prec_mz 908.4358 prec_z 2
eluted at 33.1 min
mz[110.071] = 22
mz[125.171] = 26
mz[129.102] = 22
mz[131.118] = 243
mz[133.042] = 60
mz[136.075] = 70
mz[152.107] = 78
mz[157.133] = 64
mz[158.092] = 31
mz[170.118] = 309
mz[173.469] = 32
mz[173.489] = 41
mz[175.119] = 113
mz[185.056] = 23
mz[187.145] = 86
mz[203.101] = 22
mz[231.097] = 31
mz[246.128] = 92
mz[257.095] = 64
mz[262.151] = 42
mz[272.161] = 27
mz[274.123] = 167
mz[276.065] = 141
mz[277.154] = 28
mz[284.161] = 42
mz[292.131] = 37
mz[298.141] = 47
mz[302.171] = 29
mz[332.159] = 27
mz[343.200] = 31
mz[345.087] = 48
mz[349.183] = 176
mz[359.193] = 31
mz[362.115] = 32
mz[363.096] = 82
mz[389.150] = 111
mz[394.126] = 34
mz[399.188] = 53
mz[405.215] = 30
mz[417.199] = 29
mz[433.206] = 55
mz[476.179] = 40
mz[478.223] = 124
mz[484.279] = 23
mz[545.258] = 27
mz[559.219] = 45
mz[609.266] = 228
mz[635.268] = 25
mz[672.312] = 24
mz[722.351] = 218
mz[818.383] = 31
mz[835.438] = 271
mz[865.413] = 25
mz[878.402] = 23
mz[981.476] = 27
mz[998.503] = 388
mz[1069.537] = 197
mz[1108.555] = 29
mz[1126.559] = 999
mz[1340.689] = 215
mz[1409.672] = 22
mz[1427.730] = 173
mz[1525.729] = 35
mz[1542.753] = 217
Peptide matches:
1. LC[Carbamidomethyl]DSK[hydroxyisobutyryl]GAYLLMESSR (fairly high)
Molecular formula: C76H126N20O27S2 | Bond coverage: 13 of 14 | Protein match: Monoglyceride lipase (Mgll, O35678) | Residues: 241-255
Marked peaks: {"133.042": "Imm-C(cam)", "136.075": "Imm-Y", "158.092": "y1-NH3", "175.119": "y1", "246.128": "a2", "262.151": "y2", "272.161": "int K[hydroxyisobutyryl]G", "274.123": "b2", "276.065": "int C[Carbamidomethyl]D", "277.154": "int YL", "284.161": "int SK[hydroxyisobutyryl]-H2O", "292.131": "int GAY", "302.171": "int SK[hydroxyisobutyryl]", "332.159": "y3-NH3", "343.200": "int K[hydroxyisobutyryl]GA", "345.087": "int C[Carbamidomethyl]DS-H2O", "349.183": "y3", "359.193": "int SK[hydroxyisobutyryl]G", "363.096": "int C[Carbamidomethyl]DS", "389.150": "b3", "399.188": "int DSK[hydroxyisobutyryl]-H2O", "405.215": "int GAYL", "417.199": "int DSK[hydroxyisobutyryl]", "476.179": "b4", "478.223": "y4", "609.266": "y5", "672.312": "b5-H2O", "722.351": "y6", "818.383": "b7", "835.438": "y7", "981.476": "y8-NH3", "998.503": "y8", "1069.537": "y9", "1108.555": "y10-H2O", "1126.559": "y10", "1340.689": "y11", "1427.730": "y12", "1525.729": "y13-NH3", "1542.753": "y13"}

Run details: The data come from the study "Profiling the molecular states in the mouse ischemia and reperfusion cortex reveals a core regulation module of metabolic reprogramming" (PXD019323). The specimen is from Mus musculus. The proteins had been digested by trypsin. Which instrument and fragmentation? Q Exactive Plus and HCD.